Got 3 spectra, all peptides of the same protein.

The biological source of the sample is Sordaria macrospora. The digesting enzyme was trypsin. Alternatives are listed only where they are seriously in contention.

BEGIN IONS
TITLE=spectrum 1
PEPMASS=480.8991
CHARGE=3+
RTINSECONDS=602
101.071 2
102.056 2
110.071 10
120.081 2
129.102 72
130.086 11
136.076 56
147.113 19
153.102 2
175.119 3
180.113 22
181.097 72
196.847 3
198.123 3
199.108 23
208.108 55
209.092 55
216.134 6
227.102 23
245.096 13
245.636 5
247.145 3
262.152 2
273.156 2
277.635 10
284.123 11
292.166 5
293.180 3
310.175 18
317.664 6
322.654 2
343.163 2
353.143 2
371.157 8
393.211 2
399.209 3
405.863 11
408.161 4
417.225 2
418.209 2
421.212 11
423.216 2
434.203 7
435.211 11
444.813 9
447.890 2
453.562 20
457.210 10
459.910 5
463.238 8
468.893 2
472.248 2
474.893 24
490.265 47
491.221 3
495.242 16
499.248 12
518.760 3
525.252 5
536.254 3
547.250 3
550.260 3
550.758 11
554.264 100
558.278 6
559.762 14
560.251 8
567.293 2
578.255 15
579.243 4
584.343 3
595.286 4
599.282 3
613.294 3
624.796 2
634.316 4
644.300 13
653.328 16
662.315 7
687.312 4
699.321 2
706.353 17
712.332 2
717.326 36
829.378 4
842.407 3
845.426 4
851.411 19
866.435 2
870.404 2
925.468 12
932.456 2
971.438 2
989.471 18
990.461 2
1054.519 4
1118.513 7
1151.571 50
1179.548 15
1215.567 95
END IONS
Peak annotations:
y1: 147.113
y2: 310.175
y3: 457.210
y4: 554.264
y4^2+: 277.635
y5: 717.326
y6: 845.426
y6^2+: 423.216
y7: 932.456
y8: 989.471
y8^2+: 495.242
y9: 1118.513
y9^2+: 559.762
y10: 1215.567
y10^3+: 405.863
y1-H2O: 129.102
y1-NH3: 130.086
y2-H2O: 292.166
y3-CH4SO: 393.211
y4-CH4SO: 490.265
y4-H2O: 536.254
y4-CH4SO^2+: 245.636
y5-CH4SO: 653.328
y8-CH4SO^2+: 463.238
y9-CH4SO: 1054.519
y9-H2O^2+: 550.758
y10-CH4SO: 1151.571
y10-H2O^2+: 599.282
b2-H2O: 208.108
b2-NH3: 209.092
b4-H2O: 434.203
b5-H2O: 491.221
b6-H2O: 578.255
b6-NH3: 579.243
b7-H2O: 706.353
b8-NH3: 870.404
b8-H2O^2+: 435.211
a1: 101.071
a2: 198.123
p-H2O^3+: 474.893
internal PE-CO: 199.108
internal SK: 216.134
internal PE: 227.102
internal PM(+15.99): 245.096
internal GSK: 273.156
internal PEG: 284.123
internal PEGS: 371.157
internal YPM(+15.99): 408.161
internal PEGSK: 499.248
internal PEGSKY: 662.315
imm E: 102.056
imm Y: 136.076
Proposed peptide: QPPEGSKYPM(+15.99)YK [99%]

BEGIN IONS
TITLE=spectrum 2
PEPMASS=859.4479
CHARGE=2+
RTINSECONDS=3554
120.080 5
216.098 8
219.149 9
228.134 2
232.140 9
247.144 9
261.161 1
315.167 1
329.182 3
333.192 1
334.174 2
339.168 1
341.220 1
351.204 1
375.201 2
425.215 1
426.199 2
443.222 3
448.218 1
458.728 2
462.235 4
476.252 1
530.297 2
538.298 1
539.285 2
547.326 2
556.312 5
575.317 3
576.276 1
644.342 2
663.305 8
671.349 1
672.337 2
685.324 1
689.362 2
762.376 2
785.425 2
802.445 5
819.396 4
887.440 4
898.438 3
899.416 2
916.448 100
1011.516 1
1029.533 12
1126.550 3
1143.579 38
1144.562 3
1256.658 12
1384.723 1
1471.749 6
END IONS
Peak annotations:
y2: 232.140
y4: 448.218
y5: 576.276
y6: 663.305
y7: 762.376
y8: 819.396
y9: 916.448
y9^2+: 458.728
y10: 1029.533
y11: 1143.579
y12: 1256.658
y13: 1384.723
y14: 1471.749
b2: 247.144
b3: 334.174
b4: 462.235
b5: 575.317
b6: 689.362
b7: 802.445
y9-H2O: 898.438
y9-NH3: 899.416
y10-H2O: 1011.516
y11-NH3: 1126.550
b6-H2O: 671.349
b6-NH3: 672.337
b7-NH3: 785.425
a2: 219.149
a5: 547.326
internal SQ: 216.098
internal IN: 228.134
internal VSQ: 315.167
internal SQI: 329.182
internal INL: 341.220
internal SQIN: 443.222
imm F: 120.080
Proposed peptide: FVSQINLPGVSQTDGR [99%]

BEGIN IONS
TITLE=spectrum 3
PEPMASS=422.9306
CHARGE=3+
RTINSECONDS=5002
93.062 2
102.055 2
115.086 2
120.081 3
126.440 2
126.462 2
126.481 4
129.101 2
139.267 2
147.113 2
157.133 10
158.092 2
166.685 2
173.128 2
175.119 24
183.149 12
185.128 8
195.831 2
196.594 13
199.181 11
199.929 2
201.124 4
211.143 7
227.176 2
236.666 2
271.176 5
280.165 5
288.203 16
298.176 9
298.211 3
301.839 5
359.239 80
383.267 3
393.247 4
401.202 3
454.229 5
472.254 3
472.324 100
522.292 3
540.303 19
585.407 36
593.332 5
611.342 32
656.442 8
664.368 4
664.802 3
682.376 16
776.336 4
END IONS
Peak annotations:
y1: 175.119
y2: 288.203
y3: 359.239
y4: 472.324
y4^2+: 236.666
y5: 585.407
y6: 656.442
b2: 211.143
b3: 298.176
b5: 540.303
b6: 611.342
b7: 682.376
y1-NH3: 158.092
y2-NH3: 271.176
b3-H2O: 280.165
b4-H2O: 393.247
b5-H2O: 522.292
b6-H2O: 593.332
b7-H2O: 664.368
a2: 183.149
internal AL-CO: 157.133
internal LS-CO: 173.128
internal AL: 185.128
internal LI-CO: 199.181
internal LS: 201.124
internal LI: 227.176
internal ALI: 298.211
internal SLEA: 401.202
imm E: 102.055
Proposed peptide: PLSLEAALIAIR [99%]

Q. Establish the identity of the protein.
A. UBC core domain-containing protein (SMACR_03355, A0A8S8ZEU0).

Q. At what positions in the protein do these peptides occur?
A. FVSQINLPGVSQTDGR (157-172), PLSLEAALIAIR (201-212), QPPEGSKYPMYK (223-234).

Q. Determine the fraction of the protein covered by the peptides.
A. 40 of 234 amino acid residues (17%).